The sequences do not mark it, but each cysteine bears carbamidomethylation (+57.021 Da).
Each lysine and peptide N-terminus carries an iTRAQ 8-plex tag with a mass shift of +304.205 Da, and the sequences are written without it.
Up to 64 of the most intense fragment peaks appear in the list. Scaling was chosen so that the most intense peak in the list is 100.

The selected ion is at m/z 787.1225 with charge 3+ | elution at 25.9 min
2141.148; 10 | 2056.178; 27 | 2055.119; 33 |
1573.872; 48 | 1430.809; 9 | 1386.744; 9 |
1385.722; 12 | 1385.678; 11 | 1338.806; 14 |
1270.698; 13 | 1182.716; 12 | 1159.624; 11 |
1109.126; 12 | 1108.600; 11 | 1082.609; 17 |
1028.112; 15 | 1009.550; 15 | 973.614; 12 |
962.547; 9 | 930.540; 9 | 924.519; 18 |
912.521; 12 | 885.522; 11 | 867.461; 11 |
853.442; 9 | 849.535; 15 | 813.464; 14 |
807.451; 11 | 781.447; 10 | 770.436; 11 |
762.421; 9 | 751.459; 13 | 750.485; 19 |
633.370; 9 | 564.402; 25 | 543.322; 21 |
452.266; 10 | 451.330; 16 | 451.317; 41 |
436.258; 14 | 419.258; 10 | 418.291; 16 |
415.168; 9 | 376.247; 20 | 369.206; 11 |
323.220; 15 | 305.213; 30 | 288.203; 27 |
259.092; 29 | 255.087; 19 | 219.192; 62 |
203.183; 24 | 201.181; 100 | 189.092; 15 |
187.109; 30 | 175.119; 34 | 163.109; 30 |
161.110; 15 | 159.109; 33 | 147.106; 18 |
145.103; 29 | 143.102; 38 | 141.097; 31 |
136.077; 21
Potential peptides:
1. SLLTVRPETETPVSAVSIR, probability 90%
Mods: only the fixed ones
Molecular formula: C96[13C]7H179N28[15N]O33
Calculated mass: 2358.3425 Da
Precursor error: +1.3 ppm
Matched intensity: 16%
Bonds covered: 5 of 18
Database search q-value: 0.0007
Precursor neutral mass: 2358.346 Da
Residues the ladder does not order: S1-R6, P7-E8, T9-E10, T11-S17
Identified fragments: 175.119 is y1, 288.203 is y2, 305.213 is whole tag, 762.421 is y14-H2O^2+, 781.447 is p-NH3^3+, 912.521 is y9-NH3, 1159.624 is y11, 1182.716 is b8-H2O, 1385.722 is y13, 1430.809 is b10, 2055.119 is b17-NH3

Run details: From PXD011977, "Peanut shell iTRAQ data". Species of origin: Arachis hypogaea. Proteomic identification and quantitation of peanut shells under different treatment conditions. Samples were iTRAQ-labelled, pooled into two multiplexed sets, and each set was separated into high-pH reversed-phase fractions analysed by LC-MS/MS. Recorded for this sample: run type: fraction series; material: shell; extract: high-pH reversed-phase peptide fraction; itraq channels: mixed treatment conditions. The protein sample was treated with trypsin for digestion. For these measurements the instrument was TripleTOF 5600.